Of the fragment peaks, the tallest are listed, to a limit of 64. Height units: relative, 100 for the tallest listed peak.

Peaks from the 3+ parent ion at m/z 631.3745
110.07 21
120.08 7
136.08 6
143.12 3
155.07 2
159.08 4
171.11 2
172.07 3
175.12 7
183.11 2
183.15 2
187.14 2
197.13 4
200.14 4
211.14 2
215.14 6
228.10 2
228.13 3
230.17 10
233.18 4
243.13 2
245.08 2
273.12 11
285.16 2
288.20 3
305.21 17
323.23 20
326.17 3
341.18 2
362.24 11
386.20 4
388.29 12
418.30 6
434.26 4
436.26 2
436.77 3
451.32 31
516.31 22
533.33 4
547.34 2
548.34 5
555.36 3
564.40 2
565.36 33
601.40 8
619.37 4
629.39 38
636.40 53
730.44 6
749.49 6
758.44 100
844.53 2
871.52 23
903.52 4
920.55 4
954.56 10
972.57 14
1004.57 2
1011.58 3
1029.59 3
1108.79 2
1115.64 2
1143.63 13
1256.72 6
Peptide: (tmtpro)-GPGLEITGNIANK(tmtpro) (confident, 99%)
Formula: C71[13C]14H144N18[15N]4O25
Mass error: -0.4 ppm
Backbone bonds with an ion: 11 of 12
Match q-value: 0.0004
Organism: Python bivittatus
Order not fixed by the main ion series: P2-G3
Identified fragments:
451.32: y1 +K(tmtpro)
565.36: y2 +N
636.40: y3 +A
749.49: y4 +I
920.55: y6 +GN
362.24: b1 +(tmtpro)-G
516.31: b3 +PG
629.39: b4 +L
758.44: b5 +E
871.52: b6 +I
972.57: b7 +T
1029.59: b8 +G
1143.63: b9 +N
1256.72: b10 +I
548.34: y2-NH3
619.37: y3-NH3
903.52: y6-NH3
1004.57: y7-NH3
954.56: b7-H2O
1011.58: b8-H2O
601.40: a4
730.44: a5
1115.64: a9
143.12: int(GL-CO)
159.08: int(TG)
171.11: int(GL)
172.07: int(GN)
187.14: int(IT-CO)
197.13: int(IT-H2O)
200.14: int(NI-CO)
215.14: int(IT)
228.13: int(NI)
243.13: int(LE)
273.12: int(TGN)
285.16: int(GNI)
386.20: int(ITGN)
305.21: whole tag

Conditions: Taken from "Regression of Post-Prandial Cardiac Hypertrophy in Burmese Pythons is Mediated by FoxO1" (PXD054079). organism=Python bivittatus. The sample: material: heart ventricle tissue; mixed: pooled feeding timepoints (TMT multiplex). Digest: trypsin. The mass spectrometer was Q Exactive HF-X. The peak lists were processed by MaxQuant, which moves fragments of known charge to their 1+ m/z.